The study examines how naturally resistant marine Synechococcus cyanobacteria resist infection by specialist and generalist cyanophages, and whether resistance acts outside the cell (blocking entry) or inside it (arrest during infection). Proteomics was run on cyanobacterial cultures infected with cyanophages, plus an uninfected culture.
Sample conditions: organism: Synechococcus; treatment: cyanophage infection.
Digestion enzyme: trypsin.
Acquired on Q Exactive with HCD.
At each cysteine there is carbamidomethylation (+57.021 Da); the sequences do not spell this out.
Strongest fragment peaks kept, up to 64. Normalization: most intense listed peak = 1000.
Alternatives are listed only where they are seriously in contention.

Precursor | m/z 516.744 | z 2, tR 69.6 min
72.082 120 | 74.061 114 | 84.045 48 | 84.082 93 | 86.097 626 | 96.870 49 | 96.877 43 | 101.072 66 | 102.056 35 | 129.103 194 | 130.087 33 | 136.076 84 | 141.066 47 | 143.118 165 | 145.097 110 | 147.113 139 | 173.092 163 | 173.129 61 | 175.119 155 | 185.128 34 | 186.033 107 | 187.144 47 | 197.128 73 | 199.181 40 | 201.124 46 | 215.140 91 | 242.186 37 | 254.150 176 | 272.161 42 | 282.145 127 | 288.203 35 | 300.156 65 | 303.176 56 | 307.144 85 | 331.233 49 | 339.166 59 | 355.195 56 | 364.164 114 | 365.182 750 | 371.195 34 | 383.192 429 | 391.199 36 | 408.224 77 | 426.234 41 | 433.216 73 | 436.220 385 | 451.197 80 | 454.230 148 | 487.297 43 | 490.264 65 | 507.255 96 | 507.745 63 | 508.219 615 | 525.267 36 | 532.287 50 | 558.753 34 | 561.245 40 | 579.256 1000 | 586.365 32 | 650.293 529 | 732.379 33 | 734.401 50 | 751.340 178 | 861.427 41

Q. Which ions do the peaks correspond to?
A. imm(T) (74.061), a1 (84.045), imm(K-NH3) (84.082), imm(L/I) (86.097), imm(Q) (101.072), y1-H2O (129.103), y1-NH3 (130.087), a2 (141.066), TA-CO internal (145.097), y1 (147.113), TA internal (173.092), IT-CO internal (187.144), IT-H2O internal (197.128), IT internal (215.140), a3 (254.150), GIT internal (272.161), b3 (282.145), y2 (307.144), a4 (355.195), y3 (364.164), b4-H2O (365.182), b4 (383.192), a5 (426.234), b5-H2O (436.220), y4 (451.197), b5 (454.230), b6-H2O (507.255), y5 (508.219), b6 (525.267), y6-H2O (561.245), y6 (579.256), y7 (650.293), y8 (751.340)

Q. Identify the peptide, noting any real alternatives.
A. (pyro)-QGITAAGSGCK (confidence 0.99)

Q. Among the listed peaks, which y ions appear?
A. y1, y2, y3, y4, y5, y6, y7 and y8.

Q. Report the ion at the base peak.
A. The identity of the m/z 579.256 peak is y6: the last 6 residues (AGSGCK), charge 1+.

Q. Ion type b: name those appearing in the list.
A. b3, b4, b5 and b6.